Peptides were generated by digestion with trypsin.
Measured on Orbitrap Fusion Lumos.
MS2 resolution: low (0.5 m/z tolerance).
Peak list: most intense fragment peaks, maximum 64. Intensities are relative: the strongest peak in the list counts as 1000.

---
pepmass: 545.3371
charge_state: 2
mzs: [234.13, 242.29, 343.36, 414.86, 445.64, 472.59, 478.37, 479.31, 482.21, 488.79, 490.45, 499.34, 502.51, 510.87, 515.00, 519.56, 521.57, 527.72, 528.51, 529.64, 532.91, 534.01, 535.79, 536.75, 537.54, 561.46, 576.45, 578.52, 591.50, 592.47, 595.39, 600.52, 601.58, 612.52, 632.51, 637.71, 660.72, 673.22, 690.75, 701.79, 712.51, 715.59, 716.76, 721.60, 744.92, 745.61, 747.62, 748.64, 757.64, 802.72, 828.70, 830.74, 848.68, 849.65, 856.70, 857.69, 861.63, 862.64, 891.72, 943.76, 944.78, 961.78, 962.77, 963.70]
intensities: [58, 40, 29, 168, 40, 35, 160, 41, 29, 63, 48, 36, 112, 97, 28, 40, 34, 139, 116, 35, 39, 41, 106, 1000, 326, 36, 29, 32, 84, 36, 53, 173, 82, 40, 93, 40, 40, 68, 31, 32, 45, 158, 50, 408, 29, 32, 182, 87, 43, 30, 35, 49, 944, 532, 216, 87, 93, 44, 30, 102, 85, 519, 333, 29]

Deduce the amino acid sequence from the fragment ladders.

The precursor sits at m/z 545.3371 with charge 2+, so the neutral mass is 1088.660 Da.

Series: y; read from: C-terminus; start: water plus a proton (19.018):
y 600.52: +581.50 = an unresolved gap
y 747.62: +147.10 = F
y 848.68: +101.06 = T
y 961.78: +113.10 = L/I
End of the y ladder to MH+: 127.89 = K/Q

With a proton (1.007) as the starting point, the b ladder from the N-terminus reads:
b2 242.29: +241.28 = a gap (could be K/Q + L/I, in either order)
b3 343.36: +101.07 = T
b4 490.45: +147.09 = F
b 757.64: +267.19 = an unresolved gap
b 856.70: +99.06 = V
b 943.76: +87.06 = S
What is left from the last b ion to MH+ less water: 127.90 = K/Q

Result: (K/Q)LTF[267.19 Da]VS(K/Q), incomplete where a mass is shown. Read L as L or I.

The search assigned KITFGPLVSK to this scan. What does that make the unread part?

The gap of 267.19 is GPL, calculated 267.158.
The peptide's calculated mass is 1088.659 Da.

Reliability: very high, 99%
Interpreted peaks: 600.52 y6 | 747.62 y7 | 848.68 y8 | 961.78 y9 | 242.29 b2 | 343.36 b3 | 490.45 b4 | 757.64 b7 | 856.70 b8 | 943.76 b9 | 828.70 a8 | 536.75 precursor-H2O++ | 601.58 y6 isotope | 748.64 y7 isotope | 849.65 y8 isotope | 857.69 b8 isotope | 962.77 y9 isotope